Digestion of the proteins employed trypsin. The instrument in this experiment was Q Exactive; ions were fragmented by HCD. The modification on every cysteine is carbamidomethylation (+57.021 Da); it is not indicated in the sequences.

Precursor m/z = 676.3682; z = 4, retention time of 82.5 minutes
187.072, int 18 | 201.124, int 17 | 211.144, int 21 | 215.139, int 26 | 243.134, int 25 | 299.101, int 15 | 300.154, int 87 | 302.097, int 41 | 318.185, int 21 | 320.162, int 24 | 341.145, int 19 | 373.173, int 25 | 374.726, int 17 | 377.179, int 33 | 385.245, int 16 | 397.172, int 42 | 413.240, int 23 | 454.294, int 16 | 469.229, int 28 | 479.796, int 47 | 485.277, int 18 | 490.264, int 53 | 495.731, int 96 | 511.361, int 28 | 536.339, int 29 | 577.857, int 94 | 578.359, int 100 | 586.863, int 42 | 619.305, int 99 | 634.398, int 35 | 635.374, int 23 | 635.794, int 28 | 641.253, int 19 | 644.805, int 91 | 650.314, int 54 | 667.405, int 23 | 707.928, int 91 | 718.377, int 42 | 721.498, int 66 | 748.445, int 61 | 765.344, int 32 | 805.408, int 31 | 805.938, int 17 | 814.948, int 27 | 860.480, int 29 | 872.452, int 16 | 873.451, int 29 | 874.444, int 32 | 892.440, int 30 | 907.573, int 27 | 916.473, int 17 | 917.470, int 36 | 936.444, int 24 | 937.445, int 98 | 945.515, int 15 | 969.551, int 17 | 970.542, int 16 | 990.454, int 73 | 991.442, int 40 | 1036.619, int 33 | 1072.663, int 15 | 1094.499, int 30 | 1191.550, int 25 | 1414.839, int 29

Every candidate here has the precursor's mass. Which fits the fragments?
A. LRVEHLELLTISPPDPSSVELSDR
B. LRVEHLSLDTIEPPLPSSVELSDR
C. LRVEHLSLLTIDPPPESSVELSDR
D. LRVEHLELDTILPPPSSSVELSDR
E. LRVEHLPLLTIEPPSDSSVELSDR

LRVEHLPLLTIEPPSDSSVELSDR, candidate E.

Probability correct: 99%
Explained peaks: 201.124 int. LS, 211.144 int. LP, 215.139 int. LT, 243.134 int. IE, 318.185 b5^2+, 374.726 b6^2+, 377.179 y3, 397.172 int. PPSD, 479.796 b8^2+, 490.264 y4, 536.339 b9^2+, 577.857 b10-H2O^2+, 578.359 b10-H2O^2+ isotope, 586.863 b10^2+, 619.305 y5, 634.398 b11-H2O^2+, 635.794 y12-H2O^2+, 644.805 y12^2+, 667.405 int. PLLTIE, 707.928 b12^2+, 718.377 y6, 748.445 b6, 805.408 y7, 892.440 y8, 1094.499 y10, 1191.550 y11, 1414.839 b12